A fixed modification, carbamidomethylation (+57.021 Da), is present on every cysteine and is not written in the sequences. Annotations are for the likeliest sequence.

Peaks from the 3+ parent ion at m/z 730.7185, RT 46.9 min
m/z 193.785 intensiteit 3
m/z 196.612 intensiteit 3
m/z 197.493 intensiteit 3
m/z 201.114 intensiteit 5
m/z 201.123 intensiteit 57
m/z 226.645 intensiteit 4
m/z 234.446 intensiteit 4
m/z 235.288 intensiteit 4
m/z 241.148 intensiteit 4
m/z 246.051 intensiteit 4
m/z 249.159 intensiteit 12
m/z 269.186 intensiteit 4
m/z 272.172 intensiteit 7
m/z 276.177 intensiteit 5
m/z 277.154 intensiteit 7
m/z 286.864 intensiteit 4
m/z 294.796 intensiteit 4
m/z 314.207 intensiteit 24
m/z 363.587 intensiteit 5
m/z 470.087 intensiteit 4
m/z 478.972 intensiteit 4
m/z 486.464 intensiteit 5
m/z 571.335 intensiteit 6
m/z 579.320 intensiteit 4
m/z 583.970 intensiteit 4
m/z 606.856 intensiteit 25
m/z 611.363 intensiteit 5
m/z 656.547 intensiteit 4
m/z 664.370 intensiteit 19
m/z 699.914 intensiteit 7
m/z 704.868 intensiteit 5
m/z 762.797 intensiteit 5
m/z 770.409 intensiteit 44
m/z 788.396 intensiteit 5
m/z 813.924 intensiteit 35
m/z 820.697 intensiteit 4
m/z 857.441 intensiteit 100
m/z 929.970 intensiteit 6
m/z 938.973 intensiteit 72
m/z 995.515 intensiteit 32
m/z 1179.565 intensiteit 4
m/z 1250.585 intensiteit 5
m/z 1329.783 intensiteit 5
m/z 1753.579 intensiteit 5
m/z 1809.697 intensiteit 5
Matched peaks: 272.172 y2; 571.335 y10++; 606.856 y11++; 664.370 y12++; 770.409 y14++; 813.924 y15++; 857.441 y16++; 938.973 y17++; 995.515 y18++; 201.123 b2; 314.207 b3; 611.363 y5-NH3; 929.970 y17-H2O++; 249.159 internal LY-CO; 277.154 internal LY
First choice: SLLYSSPDDATAVLESLRPR
Chance of being right: 90%
Chemical formula: C95H156N26O33
Bonds covered: 9 of 19
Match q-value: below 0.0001
Measured neutral mass: 2189.134 Da
Order not shown by the fragments: S1-L2, P7-D8, T11-R18, P19-R20

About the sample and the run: Sampled organism(s): Thermochaetoides thermophila. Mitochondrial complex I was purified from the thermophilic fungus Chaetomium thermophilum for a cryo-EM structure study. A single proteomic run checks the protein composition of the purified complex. Experimental condition: material: purified mitochondrial complex I. Proteins were proteolysed with trypsin. MS2 spectra: HCD, acquired on Orbitrap Fusion Lumos.